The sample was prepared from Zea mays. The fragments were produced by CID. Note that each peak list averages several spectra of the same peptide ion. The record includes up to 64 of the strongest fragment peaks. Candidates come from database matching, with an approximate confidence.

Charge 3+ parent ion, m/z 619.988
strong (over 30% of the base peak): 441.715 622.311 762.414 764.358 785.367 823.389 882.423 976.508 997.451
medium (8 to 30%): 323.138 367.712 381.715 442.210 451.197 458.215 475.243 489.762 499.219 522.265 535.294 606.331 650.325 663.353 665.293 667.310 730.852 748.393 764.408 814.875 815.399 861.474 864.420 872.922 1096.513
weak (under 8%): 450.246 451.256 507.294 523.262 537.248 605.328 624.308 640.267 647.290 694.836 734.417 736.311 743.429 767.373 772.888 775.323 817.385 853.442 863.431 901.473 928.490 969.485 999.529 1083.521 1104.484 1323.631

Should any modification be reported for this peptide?
None to report.

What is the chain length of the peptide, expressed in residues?
Number of residues: 16.

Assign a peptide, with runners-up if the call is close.
* LVNAHQVVDPYFQEAK [99%]

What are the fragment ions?
323.14  int(NAH)
381.72  b7++
441.72  y7++
442.21  y7++ M+1
451.20  int(NAHQ)
458.22  y4-NH3
475.24  y4
507.29  a5
535.29  b5
622.31  y5
663.35  b6
665.29  int(PYFQE)
730.85  y12++
734.42  a7
736.31  int(PYFQEA)
762.41  b7
785.37  y6
814.88  y14-NH3++
823.39  y14++
861.47  b8
864.42  y7-H2O
872.92  y15++
882.42  y7
976.51  b9
997.45  y8
1096.51  y9
1323.63  y11

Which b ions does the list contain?
b5, b6, b7, b8 and b9.

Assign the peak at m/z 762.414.
m/z 762.414 represents b7, namely the first 7 residues (LVNAHQV), charge 1+.

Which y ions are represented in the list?
y4, y5, y6, y7, y8, y9, y11, y12, y14 and y15.